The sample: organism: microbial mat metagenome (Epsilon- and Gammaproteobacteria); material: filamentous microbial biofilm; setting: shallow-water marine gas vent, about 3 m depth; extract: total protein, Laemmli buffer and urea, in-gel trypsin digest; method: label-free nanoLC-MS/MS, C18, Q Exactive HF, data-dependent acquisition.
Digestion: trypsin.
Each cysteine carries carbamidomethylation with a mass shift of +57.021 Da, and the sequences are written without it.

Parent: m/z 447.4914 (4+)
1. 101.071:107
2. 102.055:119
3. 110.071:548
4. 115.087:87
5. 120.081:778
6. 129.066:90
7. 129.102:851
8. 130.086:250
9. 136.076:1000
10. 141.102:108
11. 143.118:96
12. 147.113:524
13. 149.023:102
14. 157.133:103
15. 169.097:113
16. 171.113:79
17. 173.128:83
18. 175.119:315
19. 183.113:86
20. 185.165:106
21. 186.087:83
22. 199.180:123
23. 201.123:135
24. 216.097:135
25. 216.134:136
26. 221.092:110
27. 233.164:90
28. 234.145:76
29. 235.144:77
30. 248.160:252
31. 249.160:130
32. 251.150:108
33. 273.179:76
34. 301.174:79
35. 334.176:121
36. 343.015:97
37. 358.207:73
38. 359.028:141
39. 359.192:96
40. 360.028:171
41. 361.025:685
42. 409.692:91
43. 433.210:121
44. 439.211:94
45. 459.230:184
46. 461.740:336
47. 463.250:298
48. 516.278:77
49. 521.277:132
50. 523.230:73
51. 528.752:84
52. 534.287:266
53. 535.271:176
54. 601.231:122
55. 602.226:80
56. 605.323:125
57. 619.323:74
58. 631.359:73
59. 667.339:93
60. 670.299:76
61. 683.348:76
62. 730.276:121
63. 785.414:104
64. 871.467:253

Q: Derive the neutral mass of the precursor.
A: 1785.936 Da, where the mass equals 4 times (m/z − 1.00728).

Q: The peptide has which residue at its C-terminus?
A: K (lysine).

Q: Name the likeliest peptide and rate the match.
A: {"SKVNENLHFLAASQTK": 0.99}

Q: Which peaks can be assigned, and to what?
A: immonium Q = 101.071, immonium E = 102.055, immonium H = 110.071, immonium F = 120.081, y1-H2O = 129.102, y1-NH3 = 130.086, y1 = 147.113, b2 = 216.134, y2 = 248.160, y3-H2O = 358.207, y3-NH3 = 359.192, b8++ = 461.740, y4 = 463.250, y5-H2O = 516.278, y5 = 534.287, b9++ = 535.271, y6 = 605.323, b7 = 785.414

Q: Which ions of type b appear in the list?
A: b2, b7, b8 and b9.

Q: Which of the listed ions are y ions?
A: y1, y2, y4, y5 and y6.